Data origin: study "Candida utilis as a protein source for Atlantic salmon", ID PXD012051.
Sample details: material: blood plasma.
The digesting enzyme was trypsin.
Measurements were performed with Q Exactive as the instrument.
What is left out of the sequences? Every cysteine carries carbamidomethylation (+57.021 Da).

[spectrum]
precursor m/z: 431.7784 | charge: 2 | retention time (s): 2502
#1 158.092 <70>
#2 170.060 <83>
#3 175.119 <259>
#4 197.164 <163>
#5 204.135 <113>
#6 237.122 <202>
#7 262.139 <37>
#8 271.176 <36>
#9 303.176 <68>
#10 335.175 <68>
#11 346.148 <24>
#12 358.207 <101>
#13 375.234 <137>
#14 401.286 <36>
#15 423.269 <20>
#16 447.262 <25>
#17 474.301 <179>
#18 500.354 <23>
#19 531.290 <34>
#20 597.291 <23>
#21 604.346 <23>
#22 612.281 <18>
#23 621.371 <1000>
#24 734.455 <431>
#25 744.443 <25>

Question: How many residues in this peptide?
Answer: 7 amino acid residues.

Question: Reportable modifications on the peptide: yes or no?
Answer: None.

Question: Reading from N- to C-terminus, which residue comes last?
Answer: That is arginine (R).

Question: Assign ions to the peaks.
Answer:
m/z 175.12: y1 +R
m/z 375.23: y3 +SL
m/z 474.30: y4 +V
m/z 621.37: y5 +F
m/z 734.46: y6 +I
m/z 158.09: y1-NH3
m/z 271.18: y2-NH3
m/z 358.21: y3-NH3
m/z 604.35: y5-NH3
m/z 423.27: p-NH3^2
m/z 447.26: internal-IFVS

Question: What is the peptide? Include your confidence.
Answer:
#1 KIFVSLR - very high

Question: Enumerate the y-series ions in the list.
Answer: y1, y3, y4, y5 and y6.